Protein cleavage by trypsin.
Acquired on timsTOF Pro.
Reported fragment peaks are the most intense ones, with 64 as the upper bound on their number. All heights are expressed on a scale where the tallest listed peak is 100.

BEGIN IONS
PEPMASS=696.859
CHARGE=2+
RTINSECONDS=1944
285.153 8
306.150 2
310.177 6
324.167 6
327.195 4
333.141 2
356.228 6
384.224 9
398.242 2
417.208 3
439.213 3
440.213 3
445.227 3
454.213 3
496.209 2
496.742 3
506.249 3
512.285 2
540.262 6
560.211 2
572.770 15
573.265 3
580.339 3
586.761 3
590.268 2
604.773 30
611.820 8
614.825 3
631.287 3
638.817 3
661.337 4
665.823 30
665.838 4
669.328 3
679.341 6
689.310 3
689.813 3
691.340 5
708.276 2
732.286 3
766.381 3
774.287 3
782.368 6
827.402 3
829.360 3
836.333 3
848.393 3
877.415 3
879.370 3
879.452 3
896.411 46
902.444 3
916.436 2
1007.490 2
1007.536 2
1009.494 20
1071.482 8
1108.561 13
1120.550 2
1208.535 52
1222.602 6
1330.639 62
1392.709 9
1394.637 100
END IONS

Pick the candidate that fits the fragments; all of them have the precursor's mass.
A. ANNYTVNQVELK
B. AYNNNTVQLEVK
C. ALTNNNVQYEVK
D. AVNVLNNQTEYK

AVNVLNNQTEYK, labeled D.

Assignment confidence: firm, 99%
Peak identities:
- 285.15: b3
- 310.18: y2
- 356.23: a4
- 384.22: b4
- 439.21: y3
- 496.74: y8-NH3²⁺
- 540.26: y4
- 661.34: y11²⁺
- 782.37: y6
- 879.37: y7-NH3
- 896.41: y7
- 1009.49: y8
- 1108.56: y9
- 1222.60: y10
- 1392.71: precursor
Probable co-eluting peptide: SVHEDGM(+15.99)FLTSR, 2+, precursor 697.82. Ions: b3 324.17, y7 827.40, y9 1071.48, y10 1208.54